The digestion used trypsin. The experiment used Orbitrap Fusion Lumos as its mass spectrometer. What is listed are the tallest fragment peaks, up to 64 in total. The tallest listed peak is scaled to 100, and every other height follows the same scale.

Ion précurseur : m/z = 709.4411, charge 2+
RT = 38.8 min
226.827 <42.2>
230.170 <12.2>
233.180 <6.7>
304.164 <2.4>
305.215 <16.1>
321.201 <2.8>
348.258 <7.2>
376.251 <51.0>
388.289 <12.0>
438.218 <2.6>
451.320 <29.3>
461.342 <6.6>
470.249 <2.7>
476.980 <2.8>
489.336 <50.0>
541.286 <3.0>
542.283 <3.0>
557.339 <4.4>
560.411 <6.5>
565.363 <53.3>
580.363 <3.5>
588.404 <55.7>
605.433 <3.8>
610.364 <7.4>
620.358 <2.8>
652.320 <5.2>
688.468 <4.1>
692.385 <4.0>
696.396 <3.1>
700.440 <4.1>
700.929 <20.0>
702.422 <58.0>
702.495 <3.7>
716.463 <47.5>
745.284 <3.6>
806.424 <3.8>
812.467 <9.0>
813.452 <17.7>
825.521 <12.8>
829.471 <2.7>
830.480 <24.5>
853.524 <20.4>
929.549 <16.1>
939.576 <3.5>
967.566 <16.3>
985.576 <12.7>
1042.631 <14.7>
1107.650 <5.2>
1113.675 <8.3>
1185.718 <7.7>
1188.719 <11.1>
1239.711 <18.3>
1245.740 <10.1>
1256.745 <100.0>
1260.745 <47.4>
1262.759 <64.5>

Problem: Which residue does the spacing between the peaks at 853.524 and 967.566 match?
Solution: Gap 114.042: asparagine (N), residue mass 114.043.

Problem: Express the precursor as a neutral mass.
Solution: Using (m/z − 1.00728) × 2, the mass is 1416.868 Da.

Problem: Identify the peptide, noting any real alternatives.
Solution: (tmtpro)-ALVQHNK(tmtpro)
Certainty: 0.99

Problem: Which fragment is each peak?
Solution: 702.422 [y3]; 588.404 [b3]; 565.363 [y2]; 376.251 [b1]; 489.336 [b2]; 716.463 [b4]; 451.320 [y1]; 830.480 [y4]; 853.524 [b5]; 700.929 [parent-NH3^2+]; 813.452 [y4-NH3]; 967.566 [b6]; 929.549 [y5]; 305.215 [whole tag]; 1042.631 [y6]; 825.521 [a5]; 812.467 [y4-H2O]; 348.258 [a1]; 461.342 [a2]; 560.411 [a3]; 700.440 [parent-H2O^2+]; 688.468 [a4]; 939.576 [a6]